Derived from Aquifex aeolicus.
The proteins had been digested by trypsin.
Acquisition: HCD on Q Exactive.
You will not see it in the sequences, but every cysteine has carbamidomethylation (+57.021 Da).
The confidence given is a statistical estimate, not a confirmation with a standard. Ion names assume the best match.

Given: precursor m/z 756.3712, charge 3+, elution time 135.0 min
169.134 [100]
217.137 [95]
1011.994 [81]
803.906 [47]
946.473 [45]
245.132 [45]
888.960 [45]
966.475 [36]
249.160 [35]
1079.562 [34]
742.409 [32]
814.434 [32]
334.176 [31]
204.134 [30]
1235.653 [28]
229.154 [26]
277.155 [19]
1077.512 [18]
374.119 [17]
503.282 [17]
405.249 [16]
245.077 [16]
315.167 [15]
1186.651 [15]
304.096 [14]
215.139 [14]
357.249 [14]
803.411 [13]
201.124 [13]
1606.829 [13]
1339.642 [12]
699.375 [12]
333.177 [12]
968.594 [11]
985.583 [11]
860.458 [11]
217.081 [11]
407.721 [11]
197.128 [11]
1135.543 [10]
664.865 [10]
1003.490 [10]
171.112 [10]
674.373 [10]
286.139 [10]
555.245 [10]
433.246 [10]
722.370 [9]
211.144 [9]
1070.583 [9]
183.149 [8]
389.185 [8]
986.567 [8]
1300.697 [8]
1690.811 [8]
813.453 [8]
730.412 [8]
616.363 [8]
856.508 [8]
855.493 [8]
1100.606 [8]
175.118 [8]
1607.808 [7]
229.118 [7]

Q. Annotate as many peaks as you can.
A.
y2 +GK	204.134
y3 +E	333.177
y5 +GL	503.282
y6 +L	616.363
y7 +N	730.412
y9 +RV	985.583
y10 +D	1100.606
y12^2 +EV	664.865
y13^2 +D	722.370
y14^2 +Y	803.906
y16^2 +GI	888.960
y17^2 +D	946.473
y18^2 +M	1011.994
y19^2 +M	1077.512
b2 +LM	245.132
y3-H2O	315.167
a2	217.137
GI internal	171.112
EV-CO internal	201.124
DE-CO internal	217.081
EV internal	229.118
DE internal	245.077
IY-CO internal	249.160
IY internal	277.155
DGI internal	286.139
MDG internal	304.096
GIY internal	334.176

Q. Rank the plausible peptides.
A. LMMDGIYDEVDRVNLGLEGK (firm)

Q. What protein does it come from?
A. Outer membrane protein c (oprC, O66812), residues 248 to 267.